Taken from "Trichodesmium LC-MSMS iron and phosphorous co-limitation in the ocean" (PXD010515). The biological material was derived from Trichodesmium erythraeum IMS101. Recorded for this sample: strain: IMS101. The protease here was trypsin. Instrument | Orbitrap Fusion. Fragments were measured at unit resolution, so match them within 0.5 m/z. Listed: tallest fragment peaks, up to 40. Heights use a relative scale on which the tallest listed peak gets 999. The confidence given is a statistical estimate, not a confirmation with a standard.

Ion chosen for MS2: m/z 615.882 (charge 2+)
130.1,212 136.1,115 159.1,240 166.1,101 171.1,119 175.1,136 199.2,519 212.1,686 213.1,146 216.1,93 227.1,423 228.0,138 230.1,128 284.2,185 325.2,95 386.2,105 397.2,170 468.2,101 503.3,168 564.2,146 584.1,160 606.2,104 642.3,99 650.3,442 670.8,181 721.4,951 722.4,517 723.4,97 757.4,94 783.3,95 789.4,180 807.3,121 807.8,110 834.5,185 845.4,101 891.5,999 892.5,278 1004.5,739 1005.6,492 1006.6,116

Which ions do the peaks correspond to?
175.1 is y1, 199.2 is a2, 227.1 is b2, 397.2 is b4, 503.3 is y4, 650.3 is y5, 721.4 is y6, 722.4 is y6 isotope, 834.5 is y7, 891.5 is y8, 892.5 is y8 isotope, 1004.5 is y9, 1005.6 is y9 isotope

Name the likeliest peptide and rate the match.
ILLGIAFSQLR [high]

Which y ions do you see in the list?
y1, y4, y5, y6, y7, y8 and y9.